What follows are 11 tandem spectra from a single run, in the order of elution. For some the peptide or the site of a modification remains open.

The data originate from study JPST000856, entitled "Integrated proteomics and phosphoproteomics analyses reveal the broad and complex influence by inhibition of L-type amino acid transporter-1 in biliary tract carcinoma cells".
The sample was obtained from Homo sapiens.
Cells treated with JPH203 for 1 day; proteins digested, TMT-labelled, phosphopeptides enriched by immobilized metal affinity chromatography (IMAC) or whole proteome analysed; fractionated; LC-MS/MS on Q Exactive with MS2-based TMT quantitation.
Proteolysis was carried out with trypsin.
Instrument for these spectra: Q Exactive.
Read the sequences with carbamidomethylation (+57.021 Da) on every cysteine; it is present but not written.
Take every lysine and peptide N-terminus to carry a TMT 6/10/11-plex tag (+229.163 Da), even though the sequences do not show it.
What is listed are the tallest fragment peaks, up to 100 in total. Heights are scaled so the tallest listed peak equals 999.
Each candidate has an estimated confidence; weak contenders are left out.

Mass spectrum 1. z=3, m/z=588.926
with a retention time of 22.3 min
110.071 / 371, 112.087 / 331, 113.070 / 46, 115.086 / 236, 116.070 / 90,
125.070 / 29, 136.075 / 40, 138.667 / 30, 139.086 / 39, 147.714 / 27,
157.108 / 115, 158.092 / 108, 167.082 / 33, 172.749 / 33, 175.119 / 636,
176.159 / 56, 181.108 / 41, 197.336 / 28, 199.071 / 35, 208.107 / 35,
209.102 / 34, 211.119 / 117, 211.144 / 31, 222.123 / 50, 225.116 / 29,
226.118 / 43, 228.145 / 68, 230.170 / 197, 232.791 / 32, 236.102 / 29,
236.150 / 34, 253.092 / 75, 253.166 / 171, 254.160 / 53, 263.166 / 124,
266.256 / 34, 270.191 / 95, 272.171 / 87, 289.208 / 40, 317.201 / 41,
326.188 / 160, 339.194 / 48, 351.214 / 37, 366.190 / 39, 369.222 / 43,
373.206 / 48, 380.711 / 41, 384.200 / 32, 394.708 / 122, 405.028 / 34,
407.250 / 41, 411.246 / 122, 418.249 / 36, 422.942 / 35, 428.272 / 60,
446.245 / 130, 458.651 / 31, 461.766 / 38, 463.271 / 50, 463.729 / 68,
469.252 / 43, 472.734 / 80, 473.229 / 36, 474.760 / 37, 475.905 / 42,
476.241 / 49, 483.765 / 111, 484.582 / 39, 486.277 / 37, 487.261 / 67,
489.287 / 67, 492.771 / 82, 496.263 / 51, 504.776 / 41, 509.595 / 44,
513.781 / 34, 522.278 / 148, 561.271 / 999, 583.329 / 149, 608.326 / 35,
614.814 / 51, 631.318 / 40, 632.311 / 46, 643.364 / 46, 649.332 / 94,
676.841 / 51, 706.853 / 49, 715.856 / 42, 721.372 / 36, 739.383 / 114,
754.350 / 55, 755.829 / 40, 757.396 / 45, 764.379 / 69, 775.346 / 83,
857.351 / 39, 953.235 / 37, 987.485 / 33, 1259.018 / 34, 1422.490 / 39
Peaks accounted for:
mz,ion
175.12,y1 +R
643.36,y5
317.20,b1 +S
446.25,b2 +E
561.27,b3 +D
632.31,b4 +A
394.71,b5++ +R
157.11,y1-H2O
158.09,y1-NH3
289.21,a1
418.25,a2
469.25,int. PSQR
112.09,R-NH3 immonium
230.17,intact tag
Possible identities:
1. SEDARS[+79.9663]S[+79.9663]PSQRR	0.60
2. SEDARSS[+79.9663]PS[+79.9663]QRR	0.25
3. SEDARS[+79.9663]SPS[+79.9663]QRR	0.10
Protein: DNA replication licensing factor MCM4 (MCM4, P33991)

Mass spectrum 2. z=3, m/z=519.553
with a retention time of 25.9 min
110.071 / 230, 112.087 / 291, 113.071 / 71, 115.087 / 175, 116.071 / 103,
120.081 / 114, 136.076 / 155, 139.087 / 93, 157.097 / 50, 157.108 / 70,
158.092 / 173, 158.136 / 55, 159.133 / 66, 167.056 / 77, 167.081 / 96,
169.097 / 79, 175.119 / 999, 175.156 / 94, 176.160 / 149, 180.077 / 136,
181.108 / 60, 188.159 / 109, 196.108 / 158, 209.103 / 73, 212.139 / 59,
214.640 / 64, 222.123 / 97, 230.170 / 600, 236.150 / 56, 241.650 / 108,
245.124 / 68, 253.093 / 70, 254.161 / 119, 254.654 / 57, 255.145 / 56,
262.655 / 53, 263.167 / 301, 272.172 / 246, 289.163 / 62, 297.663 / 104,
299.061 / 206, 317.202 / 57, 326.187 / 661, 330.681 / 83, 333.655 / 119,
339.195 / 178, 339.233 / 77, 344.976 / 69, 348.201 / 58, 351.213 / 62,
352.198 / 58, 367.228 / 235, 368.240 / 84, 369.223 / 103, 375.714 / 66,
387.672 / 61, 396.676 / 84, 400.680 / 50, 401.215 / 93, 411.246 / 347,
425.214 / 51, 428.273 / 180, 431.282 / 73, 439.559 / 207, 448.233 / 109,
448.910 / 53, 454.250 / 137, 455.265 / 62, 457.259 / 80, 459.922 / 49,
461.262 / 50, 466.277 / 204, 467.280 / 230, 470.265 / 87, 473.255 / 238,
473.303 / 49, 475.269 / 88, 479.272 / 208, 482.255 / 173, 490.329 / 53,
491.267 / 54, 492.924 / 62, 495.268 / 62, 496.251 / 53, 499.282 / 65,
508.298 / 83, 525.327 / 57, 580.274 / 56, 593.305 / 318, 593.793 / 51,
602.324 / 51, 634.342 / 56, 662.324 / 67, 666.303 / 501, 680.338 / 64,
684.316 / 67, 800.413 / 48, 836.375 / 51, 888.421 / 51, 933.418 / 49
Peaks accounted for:
mz,ion
175.12,y1 +R
428.27,y3 +PR
214.64,y3++
525.33,y4 +P
263.17,y4++
367.23,b1 +H
482.26,b2 +D
157.11,y1-H2O
158.09,y1-NH3
411.25,y3-NH3
508.30,y4-NH3
254.65,y4-NH3++
348.20,y6-H3PO4++
666.30,b4-H3PO4
333.66,b4-H3PO4++
339.23,a1
351.21,int. PPR
110.07,H immonium
112.09,R-NH3 immonium
230.17,intact tag
Possible identities:
1. HDS[+79.9663]DTS[+79.9663]PPRR	0.75
2. HDS[+79.9663]DT[+79.9663]SPPRR	0.15
3. HDSDT[+79.9663]S[+79.9663]PPRR	0.10
Protein: BUD13 homolog (BUD13, Q9BRD0)

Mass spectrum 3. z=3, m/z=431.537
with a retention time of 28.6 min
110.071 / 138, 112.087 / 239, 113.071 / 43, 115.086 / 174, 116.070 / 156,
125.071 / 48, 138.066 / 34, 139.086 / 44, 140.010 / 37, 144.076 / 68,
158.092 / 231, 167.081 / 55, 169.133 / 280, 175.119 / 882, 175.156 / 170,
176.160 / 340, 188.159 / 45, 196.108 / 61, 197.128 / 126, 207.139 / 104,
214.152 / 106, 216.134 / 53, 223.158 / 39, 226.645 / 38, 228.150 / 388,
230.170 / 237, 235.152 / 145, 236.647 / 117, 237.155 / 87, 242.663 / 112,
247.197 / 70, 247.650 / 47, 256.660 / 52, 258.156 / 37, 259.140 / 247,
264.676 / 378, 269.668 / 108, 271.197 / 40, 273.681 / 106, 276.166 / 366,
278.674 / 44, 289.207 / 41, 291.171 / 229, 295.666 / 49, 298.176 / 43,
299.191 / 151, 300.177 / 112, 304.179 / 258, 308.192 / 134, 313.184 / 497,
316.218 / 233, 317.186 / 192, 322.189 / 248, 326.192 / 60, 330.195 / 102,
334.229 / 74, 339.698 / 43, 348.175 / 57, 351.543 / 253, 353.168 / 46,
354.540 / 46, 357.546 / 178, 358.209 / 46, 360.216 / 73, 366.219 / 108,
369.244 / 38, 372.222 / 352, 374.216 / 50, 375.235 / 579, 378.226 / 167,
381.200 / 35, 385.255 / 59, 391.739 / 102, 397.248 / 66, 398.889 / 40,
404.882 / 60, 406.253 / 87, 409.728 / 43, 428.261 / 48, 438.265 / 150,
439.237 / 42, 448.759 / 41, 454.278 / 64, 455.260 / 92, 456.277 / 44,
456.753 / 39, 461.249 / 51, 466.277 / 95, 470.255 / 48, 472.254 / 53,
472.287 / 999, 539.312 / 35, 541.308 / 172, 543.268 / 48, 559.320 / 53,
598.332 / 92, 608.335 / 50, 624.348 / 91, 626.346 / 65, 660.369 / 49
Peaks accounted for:
mz,ion
175.12,y1 +R
276.17,y2 +T
375.24,y3 +V
472.29,y4 +P
236.65,y4++
158.09,y1-NH3
258.16,y2-H2O
259.14,y2-NH3
358.21,y3-NH3
454.28,y4-H2O
455.26,y4-NH3
541.31,y5-H3PO4
228.15,b2-H3PO4++
278.67,b3-H3PO4++
298.18,int. PVT
112.09,R-NH3 immonium
230.17,intact tag
Possible identities:
1. S[+79.9663]RTS[+79.9663]PVTR	0.65
2. SRT[+79.9663]S[+79.9663]PVTR	0.30
Protein: Serine/arginine repetitive matrix protein 2 (SRRM2, Q9UQ35)

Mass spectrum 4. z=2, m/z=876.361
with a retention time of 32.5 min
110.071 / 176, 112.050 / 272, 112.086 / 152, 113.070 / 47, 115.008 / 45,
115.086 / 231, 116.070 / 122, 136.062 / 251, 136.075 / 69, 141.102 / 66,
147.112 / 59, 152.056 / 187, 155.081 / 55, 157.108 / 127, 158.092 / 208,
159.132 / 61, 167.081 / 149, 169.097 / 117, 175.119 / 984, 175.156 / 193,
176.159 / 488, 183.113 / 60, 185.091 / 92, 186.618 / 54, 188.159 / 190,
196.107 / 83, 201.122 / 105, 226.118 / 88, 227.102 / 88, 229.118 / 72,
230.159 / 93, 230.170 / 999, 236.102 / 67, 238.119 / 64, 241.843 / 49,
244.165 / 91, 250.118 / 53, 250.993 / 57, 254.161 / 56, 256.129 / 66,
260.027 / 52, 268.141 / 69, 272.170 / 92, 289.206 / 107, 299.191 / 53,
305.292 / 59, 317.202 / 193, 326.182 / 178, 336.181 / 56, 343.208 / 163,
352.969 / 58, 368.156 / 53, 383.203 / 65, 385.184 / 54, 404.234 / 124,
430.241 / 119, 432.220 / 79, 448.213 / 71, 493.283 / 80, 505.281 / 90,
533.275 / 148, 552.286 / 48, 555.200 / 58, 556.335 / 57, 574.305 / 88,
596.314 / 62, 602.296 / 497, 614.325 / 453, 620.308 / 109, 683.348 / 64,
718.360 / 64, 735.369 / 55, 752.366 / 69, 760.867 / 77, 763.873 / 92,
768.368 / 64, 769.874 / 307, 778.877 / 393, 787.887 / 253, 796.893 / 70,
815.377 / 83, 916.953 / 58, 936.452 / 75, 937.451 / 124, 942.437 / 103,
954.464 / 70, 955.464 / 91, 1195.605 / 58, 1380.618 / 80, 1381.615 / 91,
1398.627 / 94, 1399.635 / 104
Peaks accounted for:
mz,ion
175.12,y1 +R
343.21,y3 +PA
430.24,y4 +S
614.33,y6 +PS
317.20,b1 +S
404.23,b2 +S
533.28,b3 +E
157.11,y1-H2O
158.09,y1-NH3
326.18,y3-NH3
596.31,y6-H2O
683.35,y7-H3PO4
954.46,y10-H3PO4
602.30,b4-H3PO4
289.21,a1
505.28,a3
238.12,int. SPA-H2O
256.13,int. SPA
112.09,R-NH3 immonium
230.17,intact tag
Possible identities:
1. SSES[+79.9663]PSSS[+79.9663]PSSPAR	0.75
2. SSESPSS[+79.9663]S[+79.9663]PSSPAR	0.10
3. SSESPS[+79.9663]SS[+79.9663]PSSPAR	0.05
Protein: Protein DOP1B (DOP1B, Q9Y3R5)

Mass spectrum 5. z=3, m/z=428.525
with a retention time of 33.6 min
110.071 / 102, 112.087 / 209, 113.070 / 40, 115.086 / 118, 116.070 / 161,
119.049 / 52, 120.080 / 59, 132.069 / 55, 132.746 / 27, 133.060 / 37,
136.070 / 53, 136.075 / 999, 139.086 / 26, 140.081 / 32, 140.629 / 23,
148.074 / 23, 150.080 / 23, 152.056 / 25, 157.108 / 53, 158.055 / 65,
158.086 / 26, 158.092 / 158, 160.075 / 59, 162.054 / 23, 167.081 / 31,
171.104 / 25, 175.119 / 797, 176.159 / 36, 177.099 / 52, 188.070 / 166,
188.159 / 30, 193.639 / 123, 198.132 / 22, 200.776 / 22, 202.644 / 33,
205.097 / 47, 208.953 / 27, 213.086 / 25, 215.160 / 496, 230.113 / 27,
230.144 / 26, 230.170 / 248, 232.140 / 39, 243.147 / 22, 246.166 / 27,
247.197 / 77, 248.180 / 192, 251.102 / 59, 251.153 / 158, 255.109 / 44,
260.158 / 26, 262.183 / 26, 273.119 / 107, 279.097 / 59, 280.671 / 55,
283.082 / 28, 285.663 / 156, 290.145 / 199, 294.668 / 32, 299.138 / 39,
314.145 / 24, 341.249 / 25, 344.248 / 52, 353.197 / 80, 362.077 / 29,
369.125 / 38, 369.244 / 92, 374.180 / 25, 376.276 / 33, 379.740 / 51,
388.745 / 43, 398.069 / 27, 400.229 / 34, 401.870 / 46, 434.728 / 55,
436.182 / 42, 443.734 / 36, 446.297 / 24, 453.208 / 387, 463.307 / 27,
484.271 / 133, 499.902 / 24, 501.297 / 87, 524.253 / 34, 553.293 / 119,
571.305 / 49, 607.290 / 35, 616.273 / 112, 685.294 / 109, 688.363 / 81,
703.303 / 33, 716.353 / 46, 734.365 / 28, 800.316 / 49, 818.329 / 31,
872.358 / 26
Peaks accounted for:
mz,ion
175.12,y1 +R
290.15,y2 +D
453.21,y3 +Y
616.27,y4 +Y
193.64,b1++ +R
501.30,b2 +D
251.15,b2++
157.11,y1-H2O
158.09,y1-NH3
273.12,y2-NH3
436.18,y3-NH3
685.29,y5-H3PO4
800.32,y6-H3PO4
484.27,b2-NH3
285.66,b3-H3PO4++
251.10,int. YD-CO
279.10,int. YD
112.09,R-NH3 immonium
136.08,Y immonium
230.17,intact tag
Possible identities:
1. RDS[+79.9663]YYDR	0.99
PTMs: phosphorylation on S3 | Protein: Transformer-2 protein homolog alpha (TRA2A, Q13595)

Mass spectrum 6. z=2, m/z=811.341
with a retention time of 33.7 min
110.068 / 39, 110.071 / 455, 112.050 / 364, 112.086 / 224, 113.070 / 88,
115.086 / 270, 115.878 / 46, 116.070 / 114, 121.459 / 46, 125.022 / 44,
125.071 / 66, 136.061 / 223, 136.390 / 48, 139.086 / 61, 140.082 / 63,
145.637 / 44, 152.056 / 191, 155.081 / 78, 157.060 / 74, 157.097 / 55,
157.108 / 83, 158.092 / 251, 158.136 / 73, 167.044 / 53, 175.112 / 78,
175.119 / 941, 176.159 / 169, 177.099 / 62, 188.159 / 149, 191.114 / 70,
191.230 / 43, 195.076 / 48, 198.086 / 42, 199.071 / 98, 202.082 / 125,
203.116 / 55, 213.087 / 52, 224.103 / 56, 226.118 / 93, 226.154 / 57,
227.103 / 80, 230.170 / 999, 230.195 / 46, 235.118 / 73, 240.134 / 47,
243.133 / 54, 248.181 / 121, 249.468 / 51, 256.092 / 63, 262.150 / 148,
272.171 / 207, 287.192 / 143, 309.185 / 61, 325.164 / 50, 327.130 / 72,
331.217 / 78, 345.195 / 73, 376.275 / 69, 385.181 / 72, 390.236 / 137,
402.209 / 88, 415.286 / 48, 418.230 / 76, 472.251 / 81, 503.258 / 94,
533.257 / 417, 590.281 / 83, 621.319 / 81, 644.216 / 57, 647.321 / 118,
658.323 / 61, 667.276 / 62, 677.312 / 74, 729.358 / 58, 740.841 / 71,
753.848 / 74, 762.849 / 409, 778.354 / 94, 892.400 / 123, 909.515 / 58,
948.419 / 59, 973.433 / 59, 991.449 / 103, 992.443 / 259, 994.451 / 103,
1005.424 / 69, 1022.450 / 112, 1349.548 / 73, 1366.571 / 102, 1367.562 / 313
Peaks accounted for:
mz,ion
175.12,y1 +R
262.15,y2 +S
287.19,b1 +G
418.23,b2 +M
533.26,b3 +D
590.28,b4 +G
677.31,b5 +S
778.35,b6 +T
892.40,b7 +N
157.11,y1-H2O
158.09,y1-NH3
402.21,y4-H3PO4
503.26,y5-H3PO4
991.45,y10-H3PO4
390.24,a2
112.09,R-NH3 immonium
230.17,intact tag
Possible identities:
1. GMDGSTNETAS[+79.9663]SR	0.75
2. GMDGSTNET[+79.9663]ASSR	0.15
3. GMDGSTNETASS[+79.9663]R	0.10
Protein: RRP15-like protein (RRP15, Q9Y3B9)

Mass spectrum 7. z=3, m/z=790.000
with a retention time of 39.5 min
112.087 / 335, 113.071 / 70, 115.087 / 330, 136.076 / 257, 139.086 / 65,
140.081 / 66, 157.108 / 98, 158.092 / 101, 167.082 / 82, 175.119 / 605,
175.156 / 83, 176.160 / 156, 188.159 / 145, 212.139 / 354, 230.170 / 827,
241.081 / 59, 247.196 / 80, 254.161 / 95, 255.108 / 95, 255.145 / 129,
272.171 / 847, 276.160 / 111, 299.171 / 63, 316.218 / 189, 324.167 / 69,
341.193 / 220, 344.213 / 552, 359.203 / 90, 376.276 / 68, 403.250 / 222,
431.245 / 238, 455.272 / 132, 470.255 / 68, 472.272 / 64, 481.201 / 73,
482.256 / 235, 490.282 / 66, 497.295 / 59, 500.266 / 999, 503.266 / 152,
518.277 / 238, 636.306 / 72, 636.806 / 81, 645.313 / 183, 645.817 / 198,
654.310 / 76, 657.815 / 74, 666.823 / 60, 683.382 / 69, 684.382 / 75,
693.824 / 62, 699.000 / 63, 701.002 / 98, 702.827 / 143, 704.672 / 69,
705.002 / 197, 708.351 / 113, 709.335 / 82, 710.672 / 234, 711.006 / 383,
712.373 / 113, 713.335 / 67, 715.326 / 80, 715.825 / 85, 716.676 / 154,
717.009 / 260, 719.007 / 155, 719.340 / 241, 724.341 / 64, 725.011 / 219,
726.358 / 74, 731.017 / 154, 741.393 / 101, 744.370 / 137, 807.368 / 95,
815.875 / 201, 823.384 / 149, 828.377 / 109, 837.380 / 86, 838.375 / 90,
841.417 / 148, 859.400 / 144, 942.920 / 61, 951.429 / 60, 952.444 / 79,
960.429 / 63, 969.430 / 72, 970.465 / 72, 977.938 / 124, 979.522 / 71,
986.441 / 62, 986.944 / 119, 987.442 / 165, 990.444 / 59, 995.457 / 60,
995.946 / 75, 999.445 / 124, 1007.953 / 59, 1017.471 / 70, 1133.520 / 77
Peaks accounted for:
mz,ion
175.12,y1 +R
272.17,y2 +P
344.21,b1 +N
431.25,b2 +S
518.28,b3 +S
744.37,b5 +PE
859.40,b6 +D
157.11,y1-H2O
158.09,y1-NH3
254.16,y2-H2O
255.15,y2-NH3
341.19,y3-H3PO4
497.30,y4-H3PO4
500.27,b3-H2O
726.36,b5-H2O
316.22,a1
403.25,a2
490.28,a3
112.09,R-NH3 immonium
136.08,Y immonium
230.17,intact tag
Possible identities:
1. NSSPEDRY[+79.9663]EEQERS[+79.9663]PR	0.99
PTMs: phosphorylation on Y8 and phosphorylation on S14 | Protein: Pre-mRNA-splicing factor CWC22 homolog (CWC22, Q9HCG8)

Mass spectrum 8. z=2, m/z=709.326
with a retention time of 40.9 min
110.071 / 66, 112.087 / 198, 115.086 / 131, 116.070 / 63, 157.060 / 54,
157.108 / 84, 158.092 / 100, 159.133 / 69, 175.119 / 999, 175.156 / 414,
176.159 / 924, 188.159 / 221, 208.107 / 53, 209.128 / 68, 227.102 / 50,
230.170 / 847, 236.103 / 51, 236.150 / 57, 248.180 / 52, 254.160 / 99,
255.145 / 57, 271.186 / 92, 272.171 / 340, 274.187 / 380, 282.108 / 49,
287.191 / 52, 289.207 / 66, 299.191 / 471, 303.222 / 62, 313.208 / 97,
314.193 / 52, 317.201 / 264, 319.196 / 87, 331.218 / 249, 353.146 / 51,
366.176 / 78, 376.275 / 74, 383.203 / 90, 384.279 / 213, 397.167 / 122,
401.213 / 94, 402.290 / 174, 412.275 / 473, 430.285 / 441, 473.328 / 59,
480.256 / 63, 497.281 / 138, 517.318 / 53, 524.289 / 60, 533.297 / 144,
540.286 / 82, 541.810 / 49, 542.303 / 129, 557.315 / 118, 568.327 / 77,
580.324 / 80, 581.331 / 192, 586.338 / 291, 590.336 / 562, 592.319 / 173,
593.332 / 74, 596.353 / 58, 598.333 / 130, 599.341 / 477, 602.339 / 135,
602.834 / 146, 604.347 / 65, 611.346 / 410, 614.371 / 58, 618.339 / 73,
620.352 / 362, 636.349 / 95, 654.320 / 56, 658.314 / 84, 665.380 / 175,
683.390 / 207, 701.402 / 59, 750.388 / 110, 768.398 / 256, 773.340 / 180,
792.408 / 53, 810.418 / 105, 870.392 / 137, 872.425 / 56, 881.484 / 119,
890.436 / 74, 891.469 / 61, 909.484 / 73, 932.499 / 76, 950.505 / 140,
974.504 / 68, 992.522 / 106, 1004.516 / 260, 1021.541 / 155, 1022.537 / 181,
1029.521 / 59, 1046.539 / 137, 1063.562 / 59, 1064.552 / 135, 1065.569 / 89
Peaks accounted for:
mz,ion
175.12,y1 +R
331.22,y2 +R
557.32,y4 +PE
317.20,b1 +S
430.29,b2 +L
157.11,y1-H2O
158.09,y1-NH3
313.21,y2-H2O
314.19,y2-NH3
540.29,y4-NH3
397.17,y6-H3PO4++
412.28,b2-H2O
596.35,b4-H3PO4
289.21,a1
402.29,a2
112.09,R-NH3 immonium
230.17,intact tag
Possible identities:
1. SLPS[+79.9663]S[+79.9663]PERR	0.60
2. S[+79.9663]LPSS[+79.9663]PERR	0.30
3. S[+79.9663]LPS[+79.9663]SPERR	0.10
Protein: Protein phosphatase 1 regulatory subunit 3D (PPP1R3D, O95685)

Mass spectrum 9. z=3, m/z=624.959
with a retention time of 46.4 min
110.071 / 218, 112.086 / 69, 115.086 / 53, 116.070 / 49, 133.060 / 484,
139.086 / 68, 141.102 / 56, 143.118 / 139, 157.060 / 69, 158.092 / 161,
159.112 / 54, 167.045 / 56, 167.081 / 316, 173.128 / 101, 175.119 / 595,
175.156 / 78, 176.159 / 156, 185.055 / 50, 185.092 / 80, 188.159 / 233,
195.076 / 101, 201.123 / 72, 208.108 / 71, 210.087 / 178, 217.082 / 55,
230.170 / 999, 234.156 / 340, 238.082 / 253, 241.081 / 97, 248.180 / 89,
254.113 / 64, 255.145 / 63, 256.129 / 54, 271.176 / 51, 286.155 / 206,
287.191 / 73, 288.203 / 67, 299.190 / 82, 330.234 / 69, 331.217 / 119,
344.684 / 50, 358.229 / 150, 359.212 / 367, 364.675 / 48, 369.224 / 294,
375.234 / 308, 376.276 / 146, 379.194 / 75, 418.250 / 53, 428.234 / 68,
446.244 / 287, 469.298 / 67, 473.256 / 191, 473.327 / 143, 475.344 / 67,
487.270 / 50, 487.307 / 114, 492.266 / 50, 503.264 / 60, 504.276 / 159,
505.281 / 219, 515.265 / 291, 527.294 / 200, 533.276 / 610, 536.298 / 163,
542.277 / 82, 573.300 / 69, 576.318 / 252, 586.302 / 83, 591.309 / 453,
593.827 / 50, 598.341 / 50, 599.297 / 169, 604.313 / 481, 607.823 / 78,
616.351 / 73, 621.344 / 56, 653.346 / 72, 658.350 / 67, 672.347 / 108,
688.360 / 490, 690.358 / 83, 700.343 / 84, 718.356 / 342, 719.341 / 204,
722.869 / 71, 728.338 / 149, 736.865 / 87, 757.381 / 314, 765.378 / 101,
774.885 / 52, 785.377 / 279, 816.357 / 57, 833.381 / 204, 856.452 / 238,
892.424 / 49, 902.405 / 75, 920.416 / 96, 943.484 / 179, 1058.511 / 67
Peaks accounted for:
mz,ion
175.12,y1 +R
288.20,y2 +L
375.23,y3 +S
504.28,y4 +E
591.31,y5 +S
688.36,y6 +P
344.68,y6++
359.21,b1 +E
446.24,b2 +S
533.28,b3 +S
604.31,b4 +A
718.36,b5 +N
158.09,y1-NH3
271.18,y2-NH3
573.30,y5-H2O
757.38,y7-H3PO4
379.19,y7-H3PO4++
856.45,y8-H3PO4
943.48,y9-H3PO4
428.23,b2-H2O
515.27,b3-H2O
586.30,b4-H2O
700.34,b5-H2O
902.41,b7-NH3
331.22,a1
418.25,a2
505.28,a3
576.32,a4
690.36,a5
112.09,R-NH3 immonium
230.17,intact tag
Possible identities:
1. ESSANNSVS[+79.9663]PSESLR	0.99
PTMs: phosphorylation on S9 | Protein: Transducin-like enhancer protein 3 (TLE3, Q04726)

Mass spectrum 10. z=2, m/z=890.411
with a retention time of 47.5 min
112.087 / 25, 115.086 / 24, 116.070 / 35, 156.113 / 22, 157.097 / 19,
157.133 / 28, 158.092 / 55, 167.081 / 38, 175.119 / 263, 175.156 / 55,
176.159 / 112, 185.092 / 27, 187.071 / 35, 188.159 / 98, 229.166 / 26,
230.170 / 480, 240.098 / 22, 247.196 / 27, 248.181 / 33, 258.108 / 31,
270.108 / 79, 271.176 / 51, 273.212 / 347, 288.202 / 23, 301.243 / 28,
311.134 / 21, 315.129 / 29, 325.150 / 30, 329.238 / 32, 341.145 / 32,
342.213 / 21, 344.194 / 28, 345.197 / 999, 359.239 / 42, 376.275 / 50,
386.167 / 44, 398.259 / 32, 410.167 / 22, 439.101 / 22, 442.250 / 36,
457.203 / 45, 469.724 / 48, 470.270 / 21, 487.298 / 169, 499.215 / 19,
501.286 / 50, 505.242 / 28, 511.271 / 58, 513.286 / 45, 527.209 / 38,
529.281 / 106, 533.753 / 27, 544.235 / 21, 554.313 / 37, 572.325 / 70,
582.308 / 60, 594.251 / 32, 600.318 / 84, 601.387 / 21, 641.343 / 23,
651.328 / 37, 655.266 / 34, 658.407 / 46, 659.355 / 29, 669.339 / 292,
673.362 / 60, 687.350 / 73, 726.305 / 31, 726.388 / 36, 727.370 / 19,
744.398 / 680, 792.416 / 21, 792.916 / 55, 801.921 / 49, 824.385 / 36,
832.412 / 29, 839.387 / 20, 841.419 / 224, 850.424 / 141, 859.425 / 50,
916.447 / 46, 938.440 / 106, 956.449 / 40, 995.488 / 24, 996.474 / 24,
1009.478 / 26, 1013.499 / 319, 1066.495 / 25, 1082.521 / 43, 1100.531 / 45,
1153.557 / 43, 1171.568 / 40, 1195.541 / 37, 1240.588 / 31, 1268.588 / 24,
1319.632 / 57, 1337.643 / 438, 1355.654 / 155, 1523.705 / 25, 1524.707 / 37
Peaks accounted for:
mz,ion
175.12,y1 +R
288.20,y2 +I
359.24,y3 +A
487.30,y4 +Q
673.36,y6 +GE
744.40,y7 +A
859.43,y8 +D
916.45,y9 +G
1013.50,y10 +P
345.20,b1 +D
442.25,b2 +P
529.28,b3 +S
600.32,b4 +A
158.09,y1-NH3
271.18,y2-NH3
342.21,y3-NH3
470.27,y4-NH3
726.39,y7-H2O
727.37,y7-NH3
995.49,y10-H2O
996.47,y10-NH3
1082.52,y11-H3PO4
1153.56,y12-H3PO4
1240.59,y13-H3PO4
1337.64,y14-H3PO4
511.27,b3-H2O
582.31,b4-H2O
669.34,b5-H3PO4
938.44,b8-H3PO4
1009.48,b9-H3PO4
1066.50,b10-H3PO4
1195.54,b11-H3PO4
501.29,a3
572.33,a4
841.42,parent-H3PO4++
157.10,int. PS-CO
167.08,int. PS-H2O
185.09,int. PS
187.07,int. DA
240.10,int. EQ-H2O
258.11,int. EQ
270.11,int. PGD
315.13,int. GEQ
341.15,int. PGDA
386.17,int. AGEQ
527.21,int. PGDAGE
112.09,R-NH3 immonium
230.17,intact tag
Possible identities:
1. DPSAS[+79.9663]PGDAGEQAIR	0.95
PTMs: phosphorylation on S5 | Protein: Vinculin (VCL, P18206)

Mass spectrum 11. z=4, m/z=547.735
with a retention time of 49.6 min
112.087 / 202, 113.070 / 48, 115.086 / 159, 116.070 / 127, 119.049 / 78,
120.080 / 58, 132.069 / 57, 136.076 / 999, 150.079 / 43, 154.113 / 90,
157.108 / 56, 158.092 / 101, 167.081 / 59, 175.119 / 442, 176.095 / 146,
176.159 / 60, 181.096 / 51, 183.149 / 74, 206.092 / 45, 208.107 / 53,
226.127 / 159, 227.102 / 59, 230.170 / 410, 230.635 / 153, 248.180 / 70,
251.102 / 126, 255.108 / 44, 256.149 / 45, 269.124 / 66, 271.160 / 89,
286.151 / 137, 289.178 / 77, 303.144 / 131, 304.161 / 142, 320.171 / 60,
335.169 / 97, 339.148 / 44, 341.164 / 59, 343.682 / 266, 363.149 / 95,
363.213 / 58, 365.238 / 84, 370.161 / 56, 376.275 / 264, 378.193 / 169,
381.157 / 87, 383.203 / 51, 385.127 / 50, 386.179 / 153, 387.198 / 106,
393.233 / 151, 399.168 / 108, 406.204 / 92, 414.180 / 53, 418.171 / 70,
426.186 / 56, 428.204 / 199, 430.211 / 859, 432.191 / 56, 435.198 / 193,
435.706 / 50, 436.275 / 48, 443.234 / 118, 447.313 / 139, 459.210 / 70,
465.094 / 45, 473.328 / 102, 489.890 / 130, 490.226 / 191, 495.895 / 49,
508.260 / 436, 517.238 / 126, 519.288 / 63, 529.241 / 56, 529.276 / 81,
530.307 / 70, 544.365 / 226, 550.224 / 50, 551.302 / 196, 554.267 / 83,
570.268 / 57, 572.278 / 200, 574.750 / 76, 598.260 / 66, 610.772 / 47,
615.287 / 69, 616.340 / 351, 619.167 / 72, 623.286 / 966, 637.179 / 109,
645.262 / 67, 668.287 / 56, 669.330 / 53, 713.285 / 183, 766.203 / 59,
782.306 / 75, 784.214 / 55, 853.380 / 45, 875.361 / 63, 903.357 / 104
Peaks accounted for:
mz,ion
175.12,y1 +R
304.16,y2 +E
230.64,y3++ +R
343.68,y5++ +PE
393.23,b1 +Y
508.26,b2 +D
623.29,b3 +D
529.24,b6++ +YRD
610.77,b7++ +Y
668.29,b8++ +D
157.11,y1-H2O
158.09,y1-NH3
286.15,y2-H2O
443.23,y3-NH3
572.28,y4-NH3
669.33,y5-NH3
335.17,y5-NH3++
378.19,y6-H3PO4++
435.71,y7-H3PO4++
517.24,y8-H3PO4++
574.75,y9-H3PO4++
365.24,a1
383.20,int. PER
435.20,int. DYR
550.22,int. DDYR
598.26,int. YRDY
112.09,R-NH3 immonium
136.08,Y immonium
230.17,intact tag
Possible identities:
1. YDDYRDYDS[+79.9663]PERER	0.99
PTMs: phosphorylation on S9 | Protein: RNA-binding protein 5 (RBM5, P52756)